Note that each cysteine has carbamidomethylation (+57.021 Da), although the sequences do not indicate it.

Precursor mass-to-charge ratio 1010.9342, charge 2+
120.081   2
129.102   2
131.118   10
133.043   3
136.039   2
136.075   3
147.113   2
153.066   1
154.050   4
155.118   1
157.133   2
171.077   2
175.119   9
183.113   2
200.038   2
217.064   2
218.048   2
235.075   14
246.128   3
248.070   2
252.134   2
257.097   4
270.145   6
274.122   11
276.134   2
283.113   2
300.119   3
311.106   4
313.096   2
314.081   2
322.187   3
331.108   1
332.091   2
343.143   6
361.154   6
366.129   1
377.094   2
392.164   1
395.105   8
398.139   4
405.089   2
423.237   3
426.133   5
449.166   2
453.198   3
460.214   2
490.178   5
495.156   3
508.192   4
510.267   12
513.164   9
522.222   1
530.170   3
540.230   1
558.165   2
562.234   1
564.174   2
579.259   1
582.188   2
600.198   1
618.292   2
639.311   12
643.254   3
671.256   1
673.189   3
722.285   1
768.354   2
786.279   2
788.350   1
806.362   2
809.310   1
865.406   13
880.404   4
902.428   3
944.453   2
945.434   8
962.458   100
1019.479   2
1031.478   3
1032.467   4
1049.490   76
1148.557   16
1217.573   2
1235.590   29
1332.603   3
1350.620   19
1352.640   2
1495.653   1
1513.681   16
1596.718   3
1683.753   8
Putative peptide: LCSM(+15.99)YDSVSPPEESTFR
Estimated probability: 0.99
PTMs: oxidation on M4; Elemental formula: C85H129N21O32S2; Calculated monoisotopic mass: 2019.8554 Da; Precursor mass error: -0.8 ppm; Explained intensity: 83%; Bonds covered: 15 of 16; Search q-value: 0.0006; Precursor neutral mass: 2019.854 Da; Order taken from the database: L1-C2
Matched peaks:
120.081	immonium F
133.043	immonium C(cam)
136.075	immonium Y
175.119	y1
217.064	internal SM(+15.99)-H2O
235.075	internal SM(+15.99)
246.128	a2
248.070	internal CS
274.122	b2
283.113	internal M(+15.99)Y-CO
311.106	internal M(+15.99)Y
322.187	y2
343.143	b3-H2O
361.154	b3
366.129	internal YDS
377.094	internal CSM(+15.99)-H2O
395.105	internal CSM(+15.99)
398.139	internal SM(+15.99)Y
423.237	y3
426.133	internal M(+15.99)YD
453.198	internal PPEE
490.178	b4-H2O
508.192	b4
510.267	y4
513.164	internal SM(+15.99)YD
540.230	internal PPEES
558.165	internal CSM(+15.99)Y
639.311	y5
643.254	a5
671.256	b5
722.285	b6-CH4SO
768.354	y6
786.279	b6
809.310	b7-CH4SO
865.406	y7
944.453	y8-H2O
945.434	y8-NH3
962.458	y8
1031.478	y9-H2O
1032.467	y9-NH3
1049.490	y9
1148.557	y10
1217.573	y11-H2O
1235.590	y11
1332.603	y12-H2O
1350.620	y12
1513.681	y13
1596.718	y14-CH4SO
1683.753	y15-CH4SO

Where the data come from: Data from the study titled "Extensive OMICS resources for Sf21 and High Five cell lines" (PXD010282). Organisms in this study: Spodoptera frugiperda and Trichoplusia ni. Experimental condition: strain: Sf21; material: cells; extract: tryptic peptides, high pH reversed-phase prefractionated; method: MaxQuant Andromeda peak list, HCD FTMS. Protease: trypsin. Multiply charged fragments may be listed at their singly charged m/z, since the data were charge-deconvoluted.